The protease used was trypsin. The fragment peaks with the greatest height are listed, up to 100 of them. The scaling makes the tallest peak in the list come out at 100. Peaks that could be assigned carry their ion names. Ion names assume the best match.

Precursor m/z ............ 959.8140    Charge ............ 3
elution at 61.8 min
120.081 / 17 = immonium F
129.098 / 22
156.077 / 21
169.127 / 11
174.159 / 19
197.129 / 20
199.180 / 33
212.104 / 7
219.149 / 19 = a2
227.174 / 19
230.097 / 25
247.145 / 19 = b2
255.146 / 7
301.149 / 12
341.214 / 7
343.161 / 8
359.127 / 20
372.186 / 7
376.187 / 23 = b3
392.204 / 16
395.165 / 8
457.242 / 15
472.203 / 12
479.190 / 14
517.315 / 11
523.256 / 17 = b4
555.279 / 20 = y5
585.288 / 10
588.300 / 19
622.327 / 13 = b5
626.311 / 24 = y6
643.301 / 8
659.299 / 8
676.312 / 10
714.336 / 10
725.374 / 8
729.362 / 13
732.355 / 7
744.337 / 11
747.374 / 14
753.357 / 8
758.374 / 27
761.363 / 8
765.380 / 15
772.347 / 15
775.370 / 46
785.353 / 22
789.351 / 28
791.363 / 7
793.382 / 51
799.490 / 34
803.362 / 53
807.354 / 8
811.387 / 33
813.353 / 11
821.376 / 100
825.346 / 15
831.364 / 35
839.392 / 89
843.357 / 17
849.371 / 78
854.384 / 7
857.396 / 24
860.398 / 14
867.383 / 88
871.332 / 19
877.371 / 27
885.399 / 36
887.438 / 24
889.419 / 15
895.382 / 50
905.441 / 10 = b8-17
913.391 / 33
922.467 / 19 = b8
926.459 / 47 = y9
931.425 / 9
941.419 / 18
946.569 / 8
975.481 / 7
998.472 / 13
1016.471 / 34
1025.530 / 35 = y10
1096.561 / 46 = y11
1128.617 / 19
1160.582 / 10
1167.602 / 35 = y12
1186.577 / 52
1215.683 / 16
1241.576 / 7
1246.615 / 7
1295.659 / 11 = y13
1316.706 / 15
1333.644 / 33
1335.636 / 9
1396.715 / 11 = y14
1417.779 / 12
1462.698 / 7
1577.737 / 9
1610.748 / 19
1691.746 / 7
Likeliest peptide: FVEFVSNVASTTAGATQAAVSNVAYGTSK
Confidence: secure, 99%
Next best: -
Modifications: none
Molecular formula: C126H197N33O44
Error: +0.3 ppm
Matched intensity: 17%
Backbone bonds with an ion: 13 of 28
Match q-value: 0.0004
Precursor neutral mass: 2876.420 Da
Order not fixed by the main ion series: F1-V2, S6-V8, A9-A15, S21-V23, Y25-K29